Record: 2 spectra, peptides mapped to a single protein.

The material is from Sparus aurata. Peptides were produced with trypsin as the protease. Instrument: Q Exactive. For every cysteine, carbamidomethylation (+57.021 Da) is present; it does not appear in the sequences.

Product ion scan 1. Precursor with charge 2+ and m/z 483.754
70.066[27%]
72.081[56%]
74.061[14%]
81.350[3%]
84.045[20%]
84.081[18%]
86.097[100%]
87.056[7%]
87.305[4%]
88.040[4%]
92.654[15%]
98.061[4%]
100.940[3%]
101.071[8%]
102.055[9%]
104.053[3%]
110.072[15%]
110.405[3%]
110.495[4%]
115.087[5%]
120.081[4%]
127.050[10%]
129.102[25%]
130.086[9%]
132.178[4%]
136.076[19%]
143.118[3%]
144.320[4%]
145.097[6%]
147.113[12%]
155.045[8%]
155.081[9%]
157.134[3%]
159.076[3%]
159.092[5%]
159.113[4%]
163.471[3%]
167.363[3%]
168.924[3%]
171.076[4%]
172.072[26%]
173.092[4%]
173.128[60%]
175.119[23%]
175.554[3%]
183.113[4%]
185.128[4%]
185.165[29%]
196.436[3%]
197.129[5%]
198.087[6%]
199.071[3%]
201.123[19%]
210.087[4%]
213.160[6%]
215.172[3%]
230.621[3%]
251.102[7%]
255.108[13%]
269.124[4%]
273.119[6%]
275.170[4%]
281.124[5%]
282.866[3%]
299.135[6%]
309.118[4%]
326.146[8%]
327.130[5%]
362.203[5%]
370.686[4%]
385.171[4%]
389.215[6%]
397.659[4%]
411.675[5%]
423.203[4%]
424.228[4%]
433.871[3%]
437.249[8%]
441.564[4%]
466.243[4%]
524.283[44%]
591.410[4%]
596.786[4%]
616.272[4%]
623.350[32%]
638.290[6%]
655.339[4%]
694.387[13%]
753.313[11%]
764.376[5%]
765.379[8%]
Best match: GNTAVSYVR
Confidence: 99%
Annotation: y1 (175.119) | y3 (437.249) | y4 (524.283) | y5 (623.350) | y6 (694.387) | b2 (172.072) | b3 (273.119) | y7-H2O^2 (389.215) | b2-NH3 (155.045) | b3-H2O (255.108) | b4-H2O (326.146) | b4-NH3 (327.130) | imm. V (72.081) | imm. T (74.061) | imm. N (87.056) | imm. Y (136.076)

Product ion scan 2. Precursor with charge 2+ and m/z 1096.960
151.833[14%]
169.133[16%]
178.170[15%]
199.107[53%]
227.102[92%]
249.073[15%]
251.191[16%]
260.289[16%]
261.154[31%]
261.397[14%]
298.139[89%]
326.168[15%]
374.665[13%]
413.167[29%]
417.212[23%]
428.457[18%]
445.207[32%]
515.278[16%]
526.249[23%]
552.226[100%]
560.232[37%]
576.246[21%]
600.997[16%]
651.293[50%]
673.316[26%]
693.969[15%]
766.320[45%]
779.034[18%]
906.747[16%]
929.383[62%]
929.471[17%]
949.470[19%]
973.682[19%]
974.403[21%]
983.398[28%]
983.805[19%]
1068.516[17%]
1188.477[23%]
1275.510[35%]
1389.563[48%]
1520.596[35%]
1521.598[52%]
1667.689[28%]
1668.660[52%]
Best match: LDPEAFMNSCVYDVCMNK
Confidence: 99%
Annotation: y2 (261.154) | y4 (552.226) | y5 (651.293) | y6 (766.320) | y7 (929.383) | y9 (1188.477) | y10 (1275.510) | y11 (1389.563) | y12 (1520.596) | b3 (326.168) | b5 (526.249) | b6 (673.316) | PEA internal (298.139) | DPEA internal (413.167) | PEAF internal (445.207) | PEAFM internal (576.246) | y12 M+1 (1521.598)

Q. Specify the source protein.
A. Fc gamma binding protein (FCGBP, A0A671TVG4).